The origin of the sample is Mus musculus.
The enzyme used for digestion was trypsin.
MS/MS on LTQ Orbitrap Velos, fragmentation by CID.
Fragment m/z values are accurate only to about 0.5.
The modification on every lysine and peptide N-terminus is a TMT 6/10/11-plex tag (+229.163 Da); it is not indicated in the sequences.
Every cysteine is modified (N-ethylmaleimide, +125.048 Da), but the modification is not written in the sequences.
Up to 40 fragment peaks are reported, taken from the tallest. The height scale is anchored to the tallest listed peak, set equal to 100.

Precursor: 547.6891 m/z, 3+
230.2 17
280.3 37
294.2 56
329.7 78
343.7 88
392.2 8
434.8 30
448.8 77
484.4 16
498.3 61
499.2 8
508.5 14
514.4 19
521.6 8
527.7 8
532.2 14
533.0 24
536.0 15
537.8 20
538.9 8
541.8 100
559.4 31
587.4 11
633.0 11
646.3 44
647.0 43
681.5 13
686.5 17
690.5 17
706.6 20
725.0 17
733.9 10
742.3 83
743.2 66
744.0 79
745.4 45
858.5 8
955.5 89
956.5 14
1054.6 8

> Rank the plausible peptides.
KVPLVSPISSR
Est. probability: 0.99

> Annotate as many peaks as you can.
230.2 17 none
280.3 37 y5(2+)
294.2 56 b1(2+)
329.7 78 none
343.7 88 b2(2+)
392.2 8 b3(2+)
434.8 30 none
448.8 77 b4(2+)
484.4 16 none
498.3 61 b5(2+)
499.2 8 none
508.5 14 none
514.4 19 none
521.6 8 none
527.7 8 y10(2+)
532.2 14 none
533.0 24 b6-H2O(2+)
536.0 15 none
537.8 20 none
538.9 8 none
541.8 100 none
559.4 31 a1 or y5
587.4 11 b1
633.0 11 none
646.3 44 y6
647.0 43 b8(2+)
681.5 13 b9-H2O(2+)
686.5 17 b2
690.5 17 b9(2+)
706.6 20 none
725.0 17 b10-H2O(2+)
733.9 10 b10(2+)
742.3 83 none
743.2 66 none
744.0 79 none
745.4 45 y7
858.5 8 y8
955.5 89 y9
956.5 14 y9 iso1
1054.6 8 y10

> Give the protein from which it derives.
Coiled-coil domain-containing protein 80 (Ccdc80, Q8R2G6), residues 37 to 47.

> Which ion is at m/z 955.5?
What appears at m/z 955.5 is y9, namely the last 9 residues (PLVSPISSR), charge 1+.

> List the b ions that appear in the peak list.
b1, b2, b3, b4, b5, b8, b9 and b10.